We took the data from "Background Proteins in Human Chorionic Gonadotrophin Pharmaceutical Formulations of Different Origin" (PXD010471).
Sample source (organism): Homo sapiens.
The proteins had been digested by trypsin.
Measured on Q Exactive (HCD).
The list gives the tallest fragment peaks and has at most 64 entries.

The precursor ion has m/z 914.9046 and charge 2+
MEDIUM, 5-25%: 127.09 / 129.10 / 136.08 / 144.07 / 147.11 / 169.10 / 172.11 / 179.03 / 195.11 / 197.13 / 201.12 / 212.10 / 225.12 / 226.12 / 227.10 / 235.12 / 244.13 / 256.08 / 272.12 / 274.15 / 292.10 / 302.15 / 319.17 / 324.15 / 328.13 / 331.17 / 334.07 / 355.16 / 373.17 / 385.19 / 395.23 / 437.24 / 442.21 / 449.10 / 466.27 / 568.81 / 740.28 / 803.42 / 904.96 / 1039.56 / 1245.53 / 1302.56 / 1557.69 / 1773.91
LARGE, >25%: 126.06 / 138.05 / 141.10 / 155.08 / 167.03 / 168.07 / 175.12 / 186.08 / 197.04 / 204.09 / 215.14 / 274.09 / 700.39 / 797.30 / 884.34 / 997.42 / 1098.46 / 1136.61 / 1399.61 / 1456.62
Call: DGVTGPGFTLSGSCCQGSR
Posterior probability: 0.99
Calculated mass: 1827.7880 Da; Precursor error: +3.6 ppm; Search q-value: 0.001; Observed mass: 1827.795 Da; Order not fixed by the main ion series: D1-V3, S13-Q16, G17-S18
Ion assignments: 175.12 y1 +R; 319.17 y3 +GS; 740.28 y7; 797.30 y8 +G; 884.34 y9 +S; 997.42 y10 +L; 1098.46 y11 +T; 1245.53 y12 +F; 1302.56 y13 +G; 1399.61 y14 +P; 1456.62 y15 +G; 1557.69 y16 +T; 272.12 b3 +DGV; 373.17 b4 +T; 302.15 y3-NH3; 355.16 b4-H2O; 244.13 a3; 212.10 GPG internal